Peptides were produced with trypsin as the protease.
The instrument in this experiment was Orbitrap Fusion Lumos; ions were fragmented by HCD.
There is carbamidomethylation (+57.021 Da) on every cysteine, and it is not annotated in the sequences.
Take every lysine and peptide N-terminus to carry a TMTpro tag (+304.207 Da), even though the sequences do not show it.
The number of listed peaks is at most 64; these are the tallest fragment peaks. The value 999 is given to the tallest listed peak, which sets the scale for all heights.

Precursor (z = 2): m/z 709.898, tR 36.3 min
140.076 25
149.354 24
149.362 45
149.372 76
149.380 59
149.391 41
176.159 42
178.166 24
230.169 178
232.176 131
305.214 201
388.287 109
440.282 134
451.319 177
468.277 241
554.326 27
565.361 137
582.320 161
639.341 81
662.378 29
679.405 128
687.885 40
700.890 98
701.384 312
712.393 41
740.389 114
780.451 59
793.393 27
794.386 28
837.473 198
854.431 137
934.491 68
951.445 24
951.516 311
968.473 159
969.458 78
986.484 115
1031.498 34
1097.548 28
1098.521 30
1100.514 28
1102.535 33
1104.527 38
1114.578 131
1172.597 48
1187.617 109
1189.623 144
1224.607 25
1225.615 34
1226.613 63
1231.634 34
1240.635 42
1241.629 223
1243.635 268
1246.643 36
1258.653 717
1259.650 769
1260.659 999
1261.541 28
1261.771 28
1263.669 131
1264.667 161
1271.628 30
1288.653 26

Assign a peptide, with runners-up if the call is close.
YNGTNNK
Chance of being right: 99%
Runners-up: none close

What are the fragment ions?
451.319 (y1); 565.361 (y2); 679.405 (y3); 780.451 (y4); 837.473 (y5); 951.516 (y6); 468.277 (b1); 582.320 (b2); 639.341 (b3); 740.389 (b4); 854.431 (b5); 968.473 (b6); 662.378 (y3-NH3); 934.491 (y6-NH3); 951.445 (b6-NH3); 440.282 (a1); 554.326 (a2); 712.393 (a4); 700.890 (parent-H2O^2); 701.384 (parent-NH3^2); 305.214 (tag ion)

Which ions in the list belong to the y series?
y1, y2, y3, y4, y5 and y6.

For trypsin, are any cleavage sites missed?
Missed cleavages: none.

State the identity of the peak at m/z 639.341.
Assignment for m/z 639.341: b3, i.e. the first 3 residues (YNG), charge 1+.